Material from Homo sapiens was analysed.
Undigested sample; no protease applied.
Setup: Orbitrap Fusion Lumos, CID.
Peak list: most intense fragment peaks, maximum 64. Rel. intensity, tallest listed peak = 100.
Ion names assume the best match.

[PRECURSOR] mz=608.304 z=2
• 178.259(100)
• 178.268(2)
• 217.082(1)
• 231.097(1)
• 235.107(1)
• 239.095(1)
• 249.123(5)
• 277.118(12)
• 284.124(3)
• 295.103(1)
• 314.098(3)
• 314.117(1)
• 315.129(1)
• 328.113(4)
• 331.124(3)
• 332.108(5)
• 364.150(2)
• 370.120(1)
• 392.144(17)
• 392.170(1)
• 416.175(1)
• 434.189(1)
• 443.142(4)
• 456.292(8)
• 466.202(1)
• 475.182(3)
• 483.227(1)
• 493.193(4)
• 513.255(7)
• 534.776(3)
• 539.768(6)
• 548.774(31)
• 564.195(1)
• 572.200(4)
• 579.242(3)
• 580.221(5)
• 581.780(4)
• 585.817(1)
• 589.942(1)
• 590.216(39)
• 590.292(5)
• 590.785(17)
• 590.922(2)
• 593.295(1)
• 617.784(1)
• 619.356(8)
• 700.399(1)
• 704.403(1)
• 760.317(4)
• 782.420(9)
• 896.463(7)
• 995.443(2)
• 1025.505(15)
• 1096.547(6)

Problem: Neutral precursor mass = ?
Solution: That works out to 1214.593 Da: (m/z − 1.00728) × 2.

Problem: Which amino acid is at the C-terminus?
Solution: T (threonine).

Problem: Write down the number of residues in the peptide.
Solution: The peptide has 10 residues.

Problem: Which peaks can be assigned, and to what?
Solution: 434.189 = y4 | 760.317 = y6 +YY | 456.292 = b4 | 619.356 = b5 +Y | 782.420 = b6 +Y | 896.463 = b7 +N | 1025.505 = b8 +E | 513.255 = b8 2+ | 1096.547 = b9 +A | 548.774 = b9 2+ | 416.175 = y4-H2O | 579.242 = y5-H2O | 580.221 = y5-NH3 | 539.768 = b9-H2O 2+ | 315.129 = internal-NEA

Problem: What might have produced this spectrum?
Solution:
* RISVYYNEAT (confidence 0.99)

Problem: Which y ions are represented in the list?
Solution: y4 and y6.

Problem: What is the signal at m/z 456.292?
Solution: Ion b4 is the peak at m/z 456.292: the first 4 residues (RISV), charge 1+.